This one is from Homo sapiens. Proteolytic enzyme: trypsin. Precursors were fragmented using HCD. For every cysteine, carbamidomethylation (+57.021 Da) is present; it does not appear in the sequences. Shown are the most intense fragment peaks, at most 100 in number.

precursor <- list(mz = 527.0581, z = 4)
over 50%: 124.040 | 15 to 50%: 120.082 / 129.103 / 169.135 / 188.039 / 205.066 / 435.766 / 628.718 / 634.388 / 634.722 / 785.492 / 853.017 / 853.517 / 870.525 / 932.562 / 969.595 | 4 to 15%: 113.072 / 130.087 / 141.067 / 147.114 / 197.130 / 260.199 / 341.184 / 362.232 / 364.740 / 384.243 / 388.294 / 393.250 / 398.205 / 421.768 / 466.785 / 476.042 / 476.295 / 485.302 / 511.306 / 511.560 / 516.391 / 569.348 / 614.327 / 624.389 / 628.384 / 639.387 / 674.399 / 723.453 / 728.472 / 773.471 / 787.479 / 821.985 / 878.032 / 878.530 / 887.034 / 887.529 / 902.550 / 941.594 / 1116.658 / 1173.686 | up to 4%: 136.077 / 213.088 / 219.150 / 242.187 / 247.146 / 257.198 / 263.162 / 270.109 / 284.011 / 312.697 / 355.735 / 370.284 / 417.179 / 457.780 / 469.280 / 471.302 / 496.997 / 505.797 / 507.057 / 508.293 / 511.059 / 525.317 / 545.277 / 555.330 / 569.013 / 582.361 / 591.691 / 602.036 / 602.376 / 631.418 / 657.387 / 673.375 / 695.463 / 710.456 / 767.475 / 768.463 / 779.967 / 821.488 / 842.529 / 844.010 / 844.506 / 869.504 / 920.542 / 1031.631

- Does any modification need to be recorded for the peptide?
  Yes. To report: oxidation on M2.

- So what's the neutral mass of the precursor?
  Taking the proton mass 1.00728 off the m/z and then multiplying by 4 gives 2104.203 Da.

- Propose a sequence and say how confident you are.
  GM[Oxidation]PVTARVVFVFGPDKKLK - near certain

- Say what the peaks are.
  147.11 [y1], 260.20 [y2], 388.29 [y3], 516.39 [y4], 631.42 [y5], 728.47 [y6], 364.74 [y6 2+], 785.49 [y7], 393.25 [y7 2+], 932.56 [y8], 466.79 [y8 2+], 1031.63 [y9], 639.39 [y11 2+], 853.02 [y15 2+], 569.01 [y15 3+], 902.55 [y16 2+], 602.04 [y16 3+], 634.39 [y17 3+], 476.04 [y17 4+], 205.07 [b2], 129.10 [y1-H2O], 130.09 [y1-NH3], 242.19 [y2-H2O], 370.28 [y3-H2O], 710.46 [y6-H2O], 355.74 [y6-H2O 2+], 767.48 [y7-H2O], 768.46 [y7-NH3], 384.24 [y7-H2O 2+], 457.78 [y8-H2O 2+], 844.01 [y15-H2O 2+], 844.51 [y15-NH3 2+], 141.07 [b2-CH4SO], 511.06 [precursor-CH4SO 4+], 270.11 [internal GPD], 341.18 [internal PDK], 398.21 [internal GPDK], 417.18 [internal FGPD], 469.28 [internal PDKK], 525.32 [internal PVTAR], 582.36 [internal PDKKL], 624.39 [internal PVTARV], 120.08 [immonium F], 476.30 [y17 4+ iso1], 569.35 [y15 3+ iso1], 602.38 [y16 3+ iso1], 634.72 [y17 3+ iso1], 853.52 [y15 2+ iso1]